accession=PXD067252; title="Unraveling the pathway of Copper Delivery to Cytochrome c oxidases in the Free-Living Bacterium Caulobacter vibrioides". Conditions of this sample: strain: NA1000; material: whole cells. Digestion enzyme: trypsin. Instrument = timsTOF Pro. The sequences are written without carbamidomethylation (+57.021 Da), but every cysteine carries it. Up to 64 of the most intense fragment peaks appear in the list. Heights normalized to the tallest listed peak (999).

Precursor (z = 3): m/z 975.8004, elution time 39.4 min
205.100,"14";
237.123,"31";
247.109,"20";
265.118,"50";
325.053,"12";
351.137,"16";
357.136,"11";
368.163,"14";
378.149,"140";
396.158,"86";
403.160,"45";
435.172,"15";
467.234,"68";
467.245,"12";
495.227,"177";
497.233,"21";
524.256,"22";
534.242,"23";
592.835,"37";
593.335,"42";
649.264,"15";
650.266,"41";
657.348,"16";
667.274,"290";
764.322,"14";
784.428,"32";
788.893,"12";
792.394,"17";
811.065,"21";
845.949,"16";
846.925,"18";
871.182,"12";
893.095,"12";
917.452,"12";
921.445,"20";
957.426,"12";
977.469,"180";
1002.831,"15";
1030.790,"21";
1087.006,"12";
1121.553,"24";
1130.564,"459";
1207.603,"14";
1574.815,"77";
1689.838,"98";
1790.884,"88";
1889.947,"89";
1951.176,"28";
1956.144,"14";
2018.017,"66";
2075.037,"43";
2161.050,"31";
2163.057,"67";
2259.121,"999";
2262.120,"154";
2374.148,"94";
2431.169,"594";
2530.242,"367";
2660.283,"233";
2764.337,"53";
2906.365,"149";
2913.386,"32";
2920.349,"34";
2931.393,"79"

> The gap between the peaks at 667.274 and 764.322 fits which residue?
The spacing of 97.048 matches proline (P), whose residue mass is 97.053.

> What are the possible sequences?
YTMVGDPSGQVTN(deam)NFEIMRPGVGLADR
How sure: highly likely, 90%
Next best: YTMVGDPSGQVTNN(deam)FEIMRPGVGLADR (less likely, 5%)
The doubt is over which residue is modified.

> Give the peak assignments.
784.428: y8; 592.835: y11²⁺; 657.348: y12²⁺; 1574.815: y14; 1689.838: y15; 1790.884: y16; 1889.947: y17; 2018.017: y18; 2075.037: y19; 2259.121: y21; 2374.148: y22; 2431.169: y23; 2530.242: y24; 921.445: y26³⁺; 265.118: b2; 396.158: b3; 495.227: b4; 667.274: b6; 764.322: b7; 1121.553: y21-NH3²⁺; 247.109: b2-H2O; 378.149: b3-H2O; 534.242: b5-H2O; 649.264: b6-H2O; 237.123: a2; 368.163: a3; 467.234: a4; 593.335: y11²⁺ iso1